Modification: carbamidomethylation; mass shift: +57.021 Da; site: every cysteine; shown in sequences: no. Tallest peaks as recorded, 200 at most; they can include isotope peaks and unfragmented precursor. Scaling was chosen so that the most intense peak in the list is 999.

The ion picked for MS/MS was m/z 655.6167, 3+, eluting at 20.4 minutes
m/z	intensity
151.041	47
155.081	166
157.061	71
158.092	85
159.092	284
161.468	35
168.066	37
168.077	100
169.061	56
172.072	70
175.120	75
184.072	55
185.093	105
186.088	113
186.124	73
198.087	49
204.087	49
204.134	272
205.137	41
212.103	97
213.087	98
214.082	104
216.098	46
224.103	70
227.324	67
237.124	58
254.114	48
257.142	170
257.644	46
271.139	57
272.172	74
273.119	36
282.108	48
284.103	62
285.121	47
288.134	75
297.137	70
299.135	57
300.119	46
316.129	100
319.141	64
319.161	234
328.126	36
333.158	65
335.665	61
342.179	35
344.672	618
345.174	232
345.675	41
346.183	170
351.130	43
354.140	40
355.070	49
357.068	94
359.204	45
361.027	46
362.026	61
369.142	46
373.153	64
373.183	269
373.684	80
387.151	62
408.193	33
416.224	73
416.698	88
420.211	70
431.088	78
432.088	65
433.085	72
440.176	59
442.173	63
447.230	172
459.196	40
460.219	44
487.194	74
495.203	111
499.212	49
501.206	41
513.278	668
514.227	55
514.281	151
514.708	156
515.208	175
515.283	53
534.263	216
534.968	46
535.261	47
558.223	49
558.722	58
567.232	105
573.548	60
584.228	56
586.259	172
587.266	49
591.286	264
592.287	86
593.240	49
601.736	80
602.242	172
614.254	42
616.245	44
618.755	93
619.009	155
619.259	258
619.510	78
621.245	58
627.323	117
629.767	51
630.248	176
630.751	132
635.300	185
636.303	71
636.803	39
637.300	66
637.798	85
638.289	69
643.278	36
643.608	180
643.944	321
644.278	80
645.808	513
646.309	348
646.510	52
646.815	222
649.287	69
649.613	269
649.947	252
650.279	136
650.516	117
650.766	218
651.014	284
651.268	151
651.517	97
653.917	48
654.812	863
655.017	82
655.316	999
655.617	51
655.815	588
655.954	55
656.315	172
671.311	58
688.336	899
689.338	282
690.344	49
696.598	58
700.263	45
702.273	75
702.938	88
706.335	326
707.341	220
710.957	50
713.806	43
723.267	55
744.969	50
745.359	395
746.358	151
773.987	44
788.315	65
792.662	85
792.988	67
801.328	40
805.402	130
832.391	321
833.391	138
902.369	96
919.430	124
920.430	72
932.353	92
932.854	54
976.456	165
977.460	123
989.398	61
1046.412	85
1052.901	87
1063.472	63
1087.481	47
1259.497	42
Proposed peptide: N(+0.98)PSSAGSWNSGSSGPGSTGNR
Certainty: 90%
PTMs: deamidation on N1; Molecular formula: C77H117N27O34; Calculated monoisotopic mass: 1963.8256 Da; Error: +1.3 ppm; Precursor neutral mass: 1963.828 Da
Ion assignments: y1 175.120; y3 346.183; y4 447.230; y5 534.263; y6 591.286; y7 688.336; y7²⁺ 344.672; y8 745.359; y8²⁺ 373.183; y9 832.391; y9²⁺ 416.698; y10 919.430; y10²⁺ 460.219; y11 976.456; y12 1063.472; b2 213.087; b3 300.119; b4 387.151; b6 515.208; b7 602.242; b8 788.315; b9 902.369; b10 989.398; b11 1046.412; y1-NH3 158.092; y7-NH3 671.311; y7-H2O²⁺ 335.665; y9-NH3²⁺ 408.193; b3-H2O 282.108; b4-H2O 369.142; b5-H2O 440.176; b7-H2O 584.228; b14-H2O 1259.497; a2 185.093; prec-H2O³⁺ 649.613; prec³⁺ 655.617; int. SAG-H2O 198.087; int. GPG 212.103; int. SAG 216.098; int. TGN 273.119; int. SGPG 299.135; int. PGSTGN 514.227; immonium W 159.092; y7²⁺ 13C 345.174; y7²⁺ 13C2 345.675; y8²⁺ 13C 373.684; y5 13C 535.261; y6 13C 592.287; prec-H2O³⁺ 13C 649.947; prec-H2O³⁺ 13C2 650.279; prec³⁺ 13C 655.954; y7 13C 689.338; y7 13C2 690.344; y8 13C 746.358; y9 13C 833.391; y10 13C 920.430; y11 13C 977.460

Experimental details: The digesting enzyme was trypsin. The technique used to fragment the peptides was HCD.